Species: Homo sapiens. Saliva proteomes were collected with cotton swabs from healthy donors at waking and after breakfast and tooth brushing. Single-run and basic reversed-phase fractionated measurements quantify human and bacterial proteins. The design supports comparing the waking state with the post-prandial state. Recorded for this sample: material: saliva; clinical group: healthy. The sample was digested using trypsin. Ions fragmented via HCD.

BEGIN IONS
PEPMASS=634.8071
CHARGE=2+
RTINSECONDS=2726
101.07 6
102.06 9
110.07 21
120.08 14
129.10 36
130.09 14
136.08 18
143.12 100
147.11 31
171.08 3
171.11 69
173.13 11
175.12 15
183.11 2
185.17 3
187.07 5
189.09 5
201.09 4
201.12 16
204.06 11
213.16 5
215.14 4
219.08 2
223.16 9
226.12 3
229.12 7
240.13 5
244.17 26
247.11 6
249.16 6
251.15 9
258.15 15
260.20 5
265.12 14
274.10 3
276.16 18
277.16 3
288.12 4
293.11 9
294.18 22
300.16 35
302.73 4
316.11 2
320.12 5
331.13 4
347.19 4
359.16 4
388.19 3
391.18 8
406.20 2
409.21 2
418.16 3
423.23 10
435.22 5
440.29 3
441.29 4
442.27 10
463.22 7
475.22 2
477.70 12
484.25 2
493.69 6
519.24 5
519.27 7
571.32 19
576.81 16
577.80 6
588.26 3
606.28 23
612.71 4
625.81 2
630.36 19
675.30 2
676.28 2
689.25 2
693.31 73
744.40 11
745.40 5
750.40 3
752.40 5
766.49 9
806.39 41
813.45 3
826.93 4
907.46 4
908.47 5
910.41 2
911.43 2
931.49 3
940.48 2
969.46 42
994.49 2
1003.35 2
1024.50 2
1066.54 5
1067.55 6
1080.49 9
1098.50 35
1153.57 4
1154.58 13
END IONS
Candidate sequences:
1. AVQ[Deamidated]YLSSQDEK 99%
Modifications: deamidation on Q3
Elemental formula: C54H85N13O22
Share of listed intensity explained: 62%
From protein: Plakophilin-1 (PKP1, Q13835)
Position in protein: 250-260
Taxon: Homo sapiens
Ion assignments: 101.07 (Imm-Q), 102.06 (Imm-E), 129.10 (y_1-H2O), 130.09 (y_1-NH3), 136.08 (Imm-Y), 143.12 (a_2), 147.11 (y_1), 171.11 (b_2), 173.13 (int. LS-CO), 183.11 (int. LS-H2O), 201.12 (int. LS), 229.12 (int. VQ[Deamidated]), 249.16 (int. YL-CO), 258.15 (y_2-H2O), 265.12 (int. Q[Deamidated]Y-CO), 276.16 (y_2), 277.16 (int. YL), 293.11 (int. Q[Deamidated]Y), 300.16 (b_3), 331.13 (int. SQD), 391.18 (y_3), 406.20 (int. Q[Deamidated]YL), 418.16 (int. SSQD), 435.22 (a_4), 463.22 (b_4), 519.24 (y_4), 588.26 (y_5-H2O), 606.28 (y_5), 675.30 (y_6-H2O), 676.28 (y_6-NH3), 693.31 (y_6), 806.39 (y_7), 969.46 (y_8), 1080.49 (y_9-H2O), 1098.50 (y_9)